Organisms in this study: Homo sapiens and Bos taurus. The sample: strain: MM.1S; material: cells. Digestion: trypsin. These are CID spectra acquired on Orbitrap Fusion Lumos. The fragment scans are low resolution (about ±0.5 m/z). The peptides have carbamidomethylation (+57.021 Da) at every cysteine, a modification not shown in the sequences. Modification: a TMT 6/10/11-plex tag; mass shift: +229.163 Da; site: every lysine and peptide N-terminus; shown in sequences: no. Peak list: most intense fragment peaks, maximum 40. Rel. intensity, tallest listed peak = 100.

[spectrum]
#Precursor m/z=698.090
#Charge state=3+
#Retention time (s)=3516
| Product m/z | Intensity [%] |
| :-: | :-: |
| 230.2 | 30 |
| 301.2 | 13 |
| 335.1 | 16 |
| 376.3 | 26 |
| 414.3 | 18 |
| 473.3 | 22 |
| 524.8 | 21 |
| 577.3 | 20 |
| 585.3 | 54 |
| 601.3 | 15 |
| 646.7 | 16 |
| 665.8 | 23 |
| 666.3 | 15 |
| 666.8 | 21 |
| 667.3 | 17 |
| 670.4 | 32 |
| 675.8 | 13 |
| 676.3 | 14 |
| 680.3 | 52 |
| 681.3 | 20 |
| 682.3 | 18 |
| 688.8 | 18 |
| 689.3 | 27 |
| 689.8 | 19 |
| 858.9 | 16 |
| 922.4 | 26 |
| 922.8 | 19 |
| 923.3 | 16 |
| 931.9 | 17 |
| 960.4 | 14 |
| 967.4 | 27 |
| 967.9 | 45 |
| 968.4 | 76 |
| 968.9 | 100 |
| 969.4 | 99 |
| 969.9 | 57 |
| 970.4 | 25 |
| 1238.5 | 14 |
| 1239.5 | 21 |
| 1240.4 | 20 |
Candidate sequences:
- KQEAEWKEK	0.90
Modifications: only the fixed ones
Calculated mass: 2091.2500 Da
Residues whose order the peaks leave open: K1-Q2, E3-E5, W6-E8
Ion assignments: 376.3 y1 | 524.8 y4 2+ | 689.3 y7 2+ | 858.9 b8 2+